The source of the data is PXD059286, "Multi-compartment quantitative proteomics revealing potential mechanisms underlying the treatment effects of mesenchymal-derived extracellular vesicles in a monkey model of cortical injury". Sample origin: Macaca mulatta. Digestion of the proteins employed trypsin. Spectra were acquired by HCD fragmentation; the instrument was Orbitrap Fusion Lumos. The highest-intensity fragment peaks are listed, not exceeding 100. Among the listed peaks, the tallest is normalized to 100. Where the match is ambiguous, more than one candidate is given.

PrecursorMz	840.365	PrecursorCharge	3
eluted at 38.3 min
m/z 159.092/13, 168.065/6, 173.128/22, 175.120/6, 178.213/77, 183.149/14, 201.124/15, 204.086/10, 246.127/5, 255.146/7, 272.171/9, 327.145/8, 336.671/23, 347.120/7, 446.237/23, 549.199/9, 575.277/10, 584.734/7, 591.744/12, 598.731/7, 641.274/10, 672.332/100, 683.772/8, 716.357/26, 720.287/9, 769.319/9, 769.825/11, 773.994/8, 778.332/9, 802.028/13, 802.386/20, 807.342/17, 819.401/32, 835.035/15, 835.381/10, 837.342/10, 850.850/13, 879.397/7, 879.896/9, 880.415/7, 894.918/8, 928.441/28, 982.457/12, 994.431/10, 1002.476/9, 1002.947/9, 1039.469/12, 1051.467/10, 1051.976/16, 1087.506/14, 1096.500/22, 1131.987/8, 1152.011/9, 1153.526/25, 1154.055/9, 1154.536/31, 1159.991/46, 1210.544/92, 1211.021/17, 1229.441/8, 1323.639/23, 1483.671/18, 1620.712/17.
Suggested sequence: VTGC[Carbamidomethyl]NTEHHC[Carbamidomethyl]IGGGGYFPESSPR (near certain, 99%)
Bond coverage: 19 of 22 | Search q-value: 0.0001 | Protein match: Fibrinogen C-terminal domain-containing protein (EGK_01516, G7ME81) | Protein positions: 256-278
Ions assigned: a2 at 173.128, y1 at 175.120, b2 at 201.124, y2-NH3 at 255.146, y2 at 272.171, y6^2 at 336.671, y4 at 446.237, y5 at 575.277, b10^2 at 598.731, y6 at 672.332, b12^2 at 683.772, b15^2 at 769.319, b15^2 13C at 769.825, y7-NH3 at 802.386, y22^3 at 807.342, y7 at 819.401, b16^2 at 850.850, y16^2 at 879.397, y16^2 13C at 879.896, y8 at 982.457, y18^2 at 994.431, y9 at 1039.469, y19^2 at 1051.467, y19^2 13C at 1051.976, y10 at 1096.500, y11 at 1153.526, y11 13C at 1154.536, y21^2 at 1159.991, y12 at 1210.544, y13 at 1323.639, y14 at 1483.671, y15 at 1620.712